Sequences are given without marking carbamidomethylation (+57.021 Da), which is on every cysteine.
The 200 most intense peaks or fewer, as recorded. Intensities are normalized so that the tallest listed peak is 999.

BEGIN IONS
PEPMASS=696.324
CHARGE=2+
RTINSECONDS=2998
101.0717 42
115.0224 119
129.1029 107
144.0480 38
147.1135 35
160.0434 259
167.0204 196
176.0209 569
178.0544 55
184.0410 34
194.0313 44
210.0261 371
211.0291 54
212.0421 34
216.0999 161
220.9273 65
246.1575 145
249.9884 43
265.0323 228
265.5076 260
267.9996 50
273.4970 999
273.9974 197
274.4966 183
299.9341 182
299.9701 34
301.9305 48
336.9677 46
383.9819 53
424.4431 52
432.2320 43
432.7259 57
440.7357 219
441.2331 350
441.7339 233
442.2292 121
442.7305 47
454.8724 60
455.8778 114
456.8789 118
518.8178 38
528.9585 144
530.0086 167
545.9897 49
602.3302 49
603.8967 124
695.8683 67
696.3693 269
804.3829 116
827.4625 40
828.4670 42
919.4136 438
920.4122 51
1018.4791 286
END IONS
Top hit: GTSQVDSDLQDAR [90%]
Modified residues: none
Elemental formula: C54H90N18O25
Calculated mass: 1390.6325 Da
Cleavages seen: 5 of 12
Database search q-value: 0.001
Neutral mass: 1390.633 Da
Peak labels: 919.4136 is y8, 1018.4791 is y9, 246.1575 is y2, 804.3829 is y7, 920.4122 is y8 13C, 602.3302 is y5, 101.0717 is imm Q

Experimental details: The digestion used trypsin. Data acquired on Q Exactive.